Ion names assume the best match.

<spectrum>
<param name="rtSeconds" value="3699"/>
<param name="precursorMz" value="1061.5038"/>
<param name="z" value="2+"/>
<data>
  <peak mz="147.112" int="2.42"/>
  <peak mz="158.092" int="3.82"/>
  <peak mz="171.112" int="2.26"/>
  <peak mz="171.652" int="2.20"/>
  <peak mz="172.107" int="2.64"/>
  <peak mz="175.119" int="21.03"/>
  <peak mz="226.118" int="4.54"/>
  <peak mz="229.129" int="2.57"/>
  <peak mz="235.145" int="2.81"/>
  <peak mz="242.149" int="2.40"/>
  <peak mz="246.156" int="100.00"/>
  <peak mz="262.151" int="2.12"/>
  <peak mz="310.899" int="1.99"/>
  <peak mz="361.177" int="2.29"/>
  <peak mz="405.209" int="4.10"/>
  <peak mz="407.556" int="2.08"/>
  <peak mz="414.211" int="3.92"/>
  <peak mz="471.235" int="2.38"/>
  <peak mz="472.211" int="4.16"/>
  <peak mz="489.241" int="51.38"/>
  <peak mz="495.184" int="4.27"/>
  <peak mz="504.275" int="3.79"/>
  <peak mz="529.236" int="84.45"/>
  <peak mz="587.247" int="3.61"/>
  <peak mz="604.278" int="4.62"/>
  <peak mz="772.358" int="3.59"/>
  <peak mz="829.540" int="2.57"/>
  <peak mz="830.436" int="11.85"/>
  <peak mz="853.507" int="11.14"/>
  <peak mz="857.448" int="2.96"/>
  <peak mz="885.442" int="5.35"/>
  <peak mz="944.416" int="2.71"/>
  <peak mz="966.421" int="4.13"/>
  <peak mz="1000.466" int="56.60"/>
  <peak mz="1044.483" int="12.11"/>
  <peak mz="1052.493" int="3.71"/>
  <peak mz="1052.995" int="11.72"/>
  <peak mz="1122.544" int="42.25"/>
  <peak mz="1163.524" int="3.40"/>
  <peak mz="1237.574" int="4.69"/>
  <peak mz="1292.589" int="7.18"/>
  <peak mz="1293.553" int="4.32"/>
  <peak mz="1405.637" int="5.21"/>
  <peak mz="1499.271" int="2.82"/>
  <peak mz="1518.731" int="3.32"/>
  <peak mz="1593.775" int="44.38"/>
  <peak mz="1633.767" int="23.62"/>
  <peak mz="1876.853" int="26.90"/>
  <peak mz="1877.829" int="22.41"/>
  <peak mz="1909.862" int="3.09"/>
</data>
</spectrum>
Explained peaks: 175.119 y1; 246.156 y2; 489.241 y4; 830.436 y7; 1122.544 y9; 1237.574 y10; 1593.775 y14; 414.211 b3; 529.236 b4; 772.358 b7; 885.442 b8; 1000.466 b9; 1163.524 b10; 1518.731 b13; 1633.767 b14; 1876.853 b16; 158.092 y1-NH3; 229.129 y2-NH3; 471.235 y4-H2O; 472.211 y4-NH3; 587.247 y5-NH3; 857.448 a8; 1052.493 parent-H2O 2+; 1052.995 parent-NH3 2+
Peptide: (cam)-RAEDGSVIDYELIDQDAR (confidence 0.70)

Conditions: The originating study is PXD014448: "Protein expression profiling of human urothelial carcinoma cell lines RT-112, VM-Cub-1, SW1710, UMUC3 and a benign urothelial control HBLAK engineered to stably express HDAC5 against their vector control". The origin of the sample is Homo sapiens. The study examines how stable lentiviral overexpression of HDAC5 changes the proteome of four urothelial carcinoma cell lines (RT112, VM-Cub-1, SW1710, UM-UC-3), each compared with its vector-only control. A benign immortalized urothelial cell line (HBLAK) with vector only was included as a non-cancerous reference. Conditions of this sample: strain: VM-CUB-1; material: cultured cells; genotype: empty vector control; health: urothelial carcinoma; medium: DMEM GlutaMAX with 10% fetal calf serum. The peptides result from digestion with trypsin. Peptides were fragmented with HCD and the spectra were recorded on Q Exactive.